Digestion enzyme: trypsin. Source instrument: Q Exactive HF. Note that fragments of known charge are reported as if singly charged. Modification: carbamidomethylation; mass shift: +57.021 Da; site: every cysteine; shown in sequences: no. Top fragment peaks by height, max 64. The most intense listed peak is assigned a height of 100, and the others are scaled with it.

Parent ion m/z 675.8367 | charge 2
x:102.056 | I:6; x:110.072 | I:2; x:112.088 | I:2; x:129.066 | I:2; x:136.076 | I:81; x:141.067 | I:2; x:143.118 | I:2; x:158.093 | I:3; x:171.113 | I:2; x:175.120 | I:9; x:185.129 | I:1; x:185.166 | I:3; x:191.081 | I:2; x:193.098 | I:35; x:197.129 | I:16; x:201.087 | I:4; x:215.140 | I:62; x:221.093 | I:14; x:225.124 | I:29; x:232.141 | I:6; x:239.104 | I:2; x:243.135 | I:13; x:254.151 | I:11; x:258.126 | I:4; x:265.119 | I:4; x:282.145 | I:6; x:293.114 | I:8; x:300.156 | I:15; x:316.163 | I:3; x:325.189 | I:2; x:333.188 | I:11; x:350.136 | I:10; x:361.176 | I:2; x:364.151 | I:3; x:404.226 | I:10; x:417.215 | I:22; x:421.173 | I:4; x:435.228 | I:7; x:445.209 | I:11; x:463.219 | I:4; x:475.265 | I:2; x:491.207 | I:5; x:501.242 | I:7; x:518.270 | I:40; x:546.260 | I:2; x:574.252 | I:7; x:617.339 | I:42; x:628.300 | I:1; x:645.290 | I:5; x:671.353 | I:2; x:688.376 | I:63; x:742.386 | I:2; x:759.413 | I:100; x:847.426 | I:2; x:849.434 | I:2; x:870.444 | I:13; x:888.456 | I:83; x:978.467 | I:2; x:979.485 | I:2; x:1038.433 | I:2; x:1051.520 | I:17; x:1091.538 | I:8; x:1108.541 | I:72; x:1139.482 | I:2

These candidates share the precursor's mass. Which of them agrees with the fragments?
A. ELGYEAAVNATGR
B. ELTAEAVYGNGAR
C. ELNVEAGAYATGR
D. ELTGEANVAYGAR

Option A. The b and y ion matches total 14 for A, 4 for B, 6 for C and 3 for D.

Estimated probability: 99%
Explained peaks: 759.41 y8+; 888.46 y9+; 136.08 imm Y; 1108.54 y11+; 688.38 y7+; 215.14 a2+; 617.34 y6+; 518.27 y5+; 193.10 internal-GY-CO; 225.12 b2-H2O+; 1051.52 y10+; 300.16 b3+; 221.09 internal-GY; 243.14 b2+; 870.44 y9-H2O+; 445.21 b4-H2O+; 333.19 y3+; 350.14 internal-GYE; 404.23 y4+; 175.12 y1+; 293.11 internal-YE; 501.24 y5-NH3+; 574.25 b5-H2O+; 435.23 a4+; 232.14 y2+; 102.06 a1+; 282.15 b3-H2O+; 645.29 b6-H2O+; 421.17 internal-GYEA; 463.22 b4+; 201.09 internal-EA; 265.12 internal-YE-CO; 364.15 internal-YEA; 316.16 y3-NH3+; 158.09 y1-NH3+; 742.39 y8-NH3+; 112.09 imm R-NH3; 671.35 y7-NH3+; 171.11 internal-LG; 143.12 internal-LG-CO; 546.26 y11-NH3++